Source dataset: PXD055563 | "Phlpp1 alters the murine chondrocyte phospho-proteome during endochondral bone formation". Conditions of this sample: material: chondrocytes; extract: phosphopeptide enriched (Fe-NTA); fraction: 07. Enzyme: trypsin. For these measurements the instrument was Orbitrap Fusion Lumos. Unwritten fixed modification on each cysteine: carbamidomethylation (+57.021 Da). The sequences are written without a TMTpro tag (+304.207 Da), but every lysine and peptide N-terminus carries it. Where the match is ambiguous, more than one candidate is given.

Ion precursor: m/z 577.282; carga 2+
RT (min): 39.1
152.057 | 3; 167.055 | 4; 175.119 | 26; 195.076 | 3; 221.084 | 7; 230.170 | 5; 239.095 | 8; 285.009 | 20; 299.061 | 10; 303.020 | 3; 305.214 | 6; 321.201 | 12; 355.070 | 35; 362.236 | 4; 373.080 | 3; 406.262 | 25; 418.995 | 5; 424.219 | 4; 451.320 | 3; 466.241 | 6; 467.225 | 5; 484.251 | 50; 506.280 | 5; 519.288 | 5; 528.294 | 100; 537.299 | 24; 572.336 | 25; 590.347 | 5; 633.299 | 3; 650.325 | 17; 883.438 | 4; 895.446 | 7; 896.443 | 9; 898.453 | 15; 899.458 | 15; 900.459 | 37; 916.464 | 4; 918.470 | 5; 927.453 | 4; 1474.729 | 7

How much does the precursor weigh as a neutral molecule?
A neutral mass of 1152.549 Da follows from (m/z − 1.00728) × 2.

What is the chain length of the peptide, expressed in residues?
The peptide has 7 residues.

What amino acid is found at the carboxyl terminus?
R, that is, arginine.

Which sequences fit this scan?
TPS[+79.9663]PPDR
Reliability: 0.95

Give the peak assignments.
175.119 y1, 484.251 y4, 406.262 b1, 466.241 y4-18, 467.225 y4-17, 650.325 y6-98, 572.336 b3-98, 528.294 precursor-98^2, 305.214 whole tag